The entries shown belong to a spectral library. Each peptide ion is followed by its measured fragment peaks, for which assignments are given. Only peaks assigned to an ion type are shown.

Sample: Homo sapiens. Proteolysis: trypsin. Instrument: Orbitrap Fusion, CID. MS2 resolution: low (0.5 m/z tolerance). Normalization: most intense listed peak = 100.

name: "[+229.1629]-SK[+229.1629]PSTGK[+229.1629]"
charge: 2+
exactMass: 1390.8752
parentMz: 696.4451
MZ: [376.2,433.2,534.3,538.3,646.3,674.4,675.4,687.3,718.4]
relInt: [15,14,14,18,13,61,13,83,100]
ann: ["y1","y2","y3","y6++","a2","b2","b2 iso1","p-H2O++","y5"]
P(correct): 0.99

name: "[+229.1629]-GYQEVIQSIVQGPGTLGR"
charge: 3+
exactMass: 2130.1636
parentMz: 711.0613
MZ: [232.1,442.7,460.3,567.8,600.3,601.2,606.6,615.2,624.4,639.4,657.3,658.4,673.9,705.0,766.6,785.3,786.4,806.4,807.5,843.4,884.4,885.4,894.1,919.5,941.5,950.8,1047.5,1084.5,1116.5,1134.5,1247.6]
relInt: [6,6,17,31,30,9,7,89,35,8,82,19,85,16,100,21,7,14,7,9,50,17,26,11,45,8,7,7,9,7,8]
ann: ["y2","y9++","b6++","b8++","y6","y6 iso1","y12++","b9-H2O++","b9++","y7-H2O","y7","y7 iso1","b10++","p-H2O+++","b12++","y8","y8 iso1","b5","b5 iso1","b14++","y9","y9 iso1","b15++","b6","b16-H2O++","b16++","b7","y11","b8-H2O","b8","b9"]
P(correct): 0.99

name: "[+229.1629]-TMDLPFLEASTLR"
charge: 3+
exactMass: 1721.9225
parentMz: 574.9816
MZ: [288.1,389.2,390.2,394.2,458.3,476.2,477.3,517.4,524.4,529.3,547.3,548.2,568.9,588.9,624.4,667.9,676.3,677.3,690.3,691.3,709.4,718.4,765.8,775.0,789.5,934.4,935.4,1047.5,1048.6]
relInt: [15,27,3,15,4,33,4,24,65,5,28,4,27,79,100,50,61,14,51,9,36,16,13,11,13,46,12,5,3]
ann: ["y2","y3","y3 iso1","b5++","y4-H2O","y4","y4 iso1","y9++","b7++","y5-H2O","y5","y5 iso1","p-H2O+++","b8++","b9++","b10++","y6","y6 iso1","b4","b4 iso1","b11-H2O++","b11++","b12-H2O++","b12++","y7","b6","b6 iso1","b7","b7 iso1"]
P(correct): 0.99

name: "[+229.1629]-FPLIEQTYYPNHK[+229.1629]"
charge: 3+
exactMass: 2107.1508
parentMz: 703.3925
MZ: [362.7,376.2,377.2,415.2,444.3,513.3,521.0,529.9,576.5,587.3,640.5,672.4,707.3,724.3,725.3,829.4,830.4,866.8,887.4,888.4,957.4,1040.5,1058.5,1221.6,1222.7,1384.6]
relInt: [38,16,21,12,18,15,53,31,9,17,9,19,9,100,36,23,9,28,13,8,9,16,9,16,12,14]
ann: ["y4++","y1","b1","b5++","y5++","y2","b7-H2O++","b7++","y7++","b3","y8++","a4","y4-NH3","y4","y4 iso1","b5","b5 iso1","b12++ or y12++","y5","y5 iso1","b6","b7-H2O","b7","b8","b8 iso1","b9"]
P(correct): 0.99